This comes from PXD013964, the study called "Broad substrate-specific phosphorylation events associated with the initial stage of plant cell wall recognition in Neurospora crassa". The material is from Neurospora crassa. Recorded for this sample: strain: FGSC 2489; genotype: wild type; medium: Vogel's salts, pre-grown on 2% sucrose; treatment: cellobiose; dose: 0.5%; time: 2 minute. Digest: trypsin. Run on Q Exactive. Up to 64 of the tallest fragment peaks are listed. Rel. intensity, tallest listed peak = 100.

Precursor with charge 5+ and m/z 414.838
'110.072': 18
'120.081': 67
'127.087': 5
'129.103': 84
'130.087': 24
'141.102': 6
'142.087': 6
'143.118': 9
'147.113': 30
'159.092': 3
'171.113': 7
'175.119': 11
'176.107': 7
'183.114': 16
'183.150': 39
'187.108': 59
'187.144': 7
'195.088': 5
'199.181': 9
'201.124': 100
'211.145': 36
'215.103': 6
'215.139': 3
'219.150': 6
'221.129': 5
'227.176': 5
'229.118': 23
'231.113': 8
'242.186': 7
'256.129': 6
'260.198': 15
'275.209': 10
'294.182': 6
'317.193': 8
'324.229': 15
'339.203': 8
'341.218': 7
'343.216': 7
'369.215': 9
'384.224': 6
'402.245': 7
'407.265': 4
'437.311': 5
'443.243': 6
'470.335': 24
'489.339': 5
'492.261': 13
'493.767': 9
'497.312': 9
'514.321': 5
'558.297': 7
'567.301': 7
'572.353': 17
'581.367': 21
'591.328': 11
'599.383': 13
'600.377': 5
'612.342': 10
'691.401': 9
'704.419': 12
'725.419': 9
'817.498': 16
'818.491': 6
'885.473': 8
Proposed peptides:
1) LDLKPTGLVFTGHSDTLKK (prob. 0.99)
PTMs: none
Molecular formula: C94H156N24O28
Calculated monoisotopic mass: 2069.1521 Da
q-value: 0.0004
Species: Neurospora crassa
Precursor neutral mass: 2069.154 Da
Residues whose order the peaks leave open: L1-D2, L3-G7, L8-V9, G12-H13, S14-D15, T16-L17
Labelled peaks: y1 +K (147.11), y2 +K (275.21), y4 +TL (489.34), y6 +SD (691.40), y8 +GH (885.47), y8^2+ (443.24), y9^2+ +T (493.77), y10^2+ +F (567.30), y17^5+ (369.22), b2 +LD (229.12), b7 (725.42), y1-H2O (129.10), y1-NH3 (130.09), y10-H2O^2+ (558.30), a2 (201.12), int PTG (256.13), int KPTG (384.22), immonium H (110.07), immonium F (120.08)